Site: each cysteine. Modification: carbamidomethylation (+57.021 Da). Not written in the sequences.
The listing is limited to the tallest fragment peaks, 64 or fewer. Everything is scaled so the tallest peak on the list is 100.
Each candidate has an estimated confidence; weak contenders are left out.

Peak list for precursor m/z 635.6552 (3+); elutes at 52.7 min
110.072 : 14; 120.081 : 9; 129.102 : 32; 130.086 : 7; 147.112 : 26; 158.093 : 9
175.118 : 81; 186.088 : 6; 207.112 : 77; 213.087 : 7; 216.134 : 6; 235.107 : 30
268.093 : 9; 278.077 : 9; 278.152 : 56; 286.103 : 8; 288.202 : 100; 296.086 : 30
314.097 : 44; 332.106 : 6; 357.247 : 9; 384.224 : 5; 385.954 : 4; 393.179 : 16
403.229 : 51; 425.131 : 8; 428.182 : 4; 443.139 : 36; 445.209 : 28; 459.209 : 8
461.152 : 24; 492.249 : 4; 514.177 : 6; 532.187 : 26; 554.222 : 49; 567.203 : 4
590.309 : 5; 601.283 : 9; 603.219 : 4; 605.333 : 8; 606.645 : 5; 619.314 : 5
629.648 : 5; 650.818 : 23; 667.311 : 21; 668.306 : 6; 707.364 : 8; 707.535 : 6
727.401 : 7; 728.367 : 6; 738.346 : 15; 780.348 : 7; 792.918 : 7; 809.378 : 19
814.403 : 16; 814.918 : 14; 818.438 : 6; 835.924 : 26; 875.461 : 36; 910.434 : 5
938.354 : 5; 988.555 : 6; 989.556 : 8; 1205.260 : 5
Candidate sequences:
1. SFSKENSHLGNVLVDMK [99%]
Modified residues: none
Molecular formula: C82H133N23O27S
Precursor error: -1.3 ppm
Share of listed intensity explained: 39%
Bonds covered: 13 of 16
Measured neutral mass: 1903.944 Da
Interpreted peaks: {"110.072": "imm H", "120.081": "imm F", "129.102": "y1-H2O", "130.086": "y1-NH3", "147.112": "y1", "207.112": "a2", "235.107": "b2", "278.152": "y2", "384.224": "internal LGNV", "393.179": "y3", "459.209": "b8++", "492.249": "y4", "601.283": "b11++", "605.333": "y5", "606.645": "y16+++", "629.648": "precursor-H2O+++", "650.818": "b12++", "707.364": "b13++", "728.367": "y13++", "780.348": "b7", "814.403": "b15++", "818.438": "y7", "835.924": "y15++", "875.461": "y8", "988.555": "y9"}

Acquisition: Sample organism: Homo sapiens. Enzyme: trypsin. Acquired with HCD fragmentation.